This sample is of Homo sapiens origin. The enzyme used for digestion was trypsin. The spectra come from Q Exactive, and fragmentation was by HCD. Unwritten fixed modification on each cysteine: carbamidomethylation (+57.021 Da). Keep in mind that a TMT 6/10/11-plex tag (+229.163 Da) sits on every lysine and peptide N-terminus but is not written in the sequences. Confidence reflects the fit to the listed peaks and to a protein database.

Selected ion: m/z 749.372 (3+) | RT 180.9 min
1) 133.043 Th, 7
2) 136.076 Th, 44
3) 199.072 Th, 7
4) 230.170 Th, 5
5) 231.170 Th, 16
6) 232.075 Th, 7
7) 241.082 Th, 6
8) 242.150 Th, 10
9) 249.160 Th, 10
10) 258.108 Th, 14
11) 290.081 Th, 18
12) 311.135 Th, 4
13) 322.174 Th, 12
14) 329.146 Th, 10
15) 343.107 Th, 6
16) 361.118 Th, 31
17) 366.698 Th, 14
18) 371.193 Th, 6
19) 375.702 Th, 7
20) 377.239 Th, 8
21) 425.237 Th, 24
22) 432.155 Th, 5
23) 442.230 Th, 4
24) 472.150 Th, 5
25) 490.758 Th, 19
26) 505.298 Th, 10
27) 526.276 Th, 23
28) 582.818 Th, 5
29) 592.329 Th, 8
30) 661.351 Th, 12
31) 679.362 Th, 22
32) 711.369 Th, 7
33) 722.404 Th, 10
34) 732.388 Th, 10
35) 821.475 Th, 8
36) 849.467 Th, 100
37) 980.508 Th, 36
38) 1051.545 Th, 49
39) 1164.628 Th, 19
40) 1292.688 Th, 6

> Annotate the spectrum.
231.170 y2; 377.239 b1; 505.298 b2; 592.329 b3; 679.362 b4; 849.467 b6; 980.508 b7; 1051.545 b8; 1164.628 b9; 1292.688 b10; 661.351 b4-H2O; 732.388 b5-H2O; 821.475 a6; 232.075 int. AC; 242.150 int. LQ; 258.108 int. QE; 290.081 int. CE; 311.135 int. QEA-H2O; 329.146 int. QEA; 343.107 int. EAC-H2O; 361.118 int. EAC; 371.193 int. LQE; 432.155 int. ACEA; 442.230 int. ALQE; 133.043 Imm-C(cam); 136.076 Imm-Y; 230.170 whole tag

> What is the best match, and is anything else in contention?
FQSSAVMALQEACEAYLV
Chance of being right: 99%

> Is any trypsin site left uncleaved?
No.

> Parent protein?
Histone H3.1 (H3C1, P68431), residues 85 to 102.

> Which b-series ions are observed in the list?
b1, b2, b3, b4, b6, b7, b8, b9 and b10.